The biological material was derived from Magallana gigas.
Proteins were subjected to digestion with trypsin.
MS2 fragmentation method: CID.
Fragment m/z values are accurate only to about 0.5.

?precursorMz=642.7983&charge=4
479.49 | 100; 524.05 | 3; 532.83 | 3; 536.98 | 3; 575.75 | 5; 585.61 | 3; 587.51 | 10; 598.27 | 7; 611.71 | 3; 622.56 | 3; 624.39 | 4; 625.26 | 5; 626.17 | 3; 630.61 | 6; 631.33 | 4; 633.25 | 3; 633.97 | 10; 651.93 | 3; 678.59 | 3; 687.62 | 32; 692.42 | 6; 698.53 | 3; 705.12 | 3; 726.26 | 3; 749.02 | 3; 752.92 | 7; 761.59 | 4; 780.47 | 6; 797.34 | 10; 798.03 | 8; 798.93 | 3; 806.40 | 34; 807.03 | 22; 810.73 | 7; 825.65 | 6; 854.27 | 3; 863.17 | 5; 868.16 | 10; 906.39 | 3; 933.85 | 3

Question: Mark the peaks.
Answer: y8++ at 479.49, y10++ at 587.51, y11++ at 651.93, y12++ at 687.62, y13++ at 752.92, y15++ at 868.16, b11++ at 633.97, b14++ at 806.40, b14-H2O++ at 797.34

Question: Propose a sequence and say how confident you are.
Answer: QKEVFAMDDMAETDPREIEASR (near certain, 99%)

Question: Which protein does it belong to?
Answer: Succinate--CoA ligase [GDP-forming] subunit beta, mitochondrial (A0A8W8LVV8), residues 274 to 295; it is shared, with other genes numbering 3.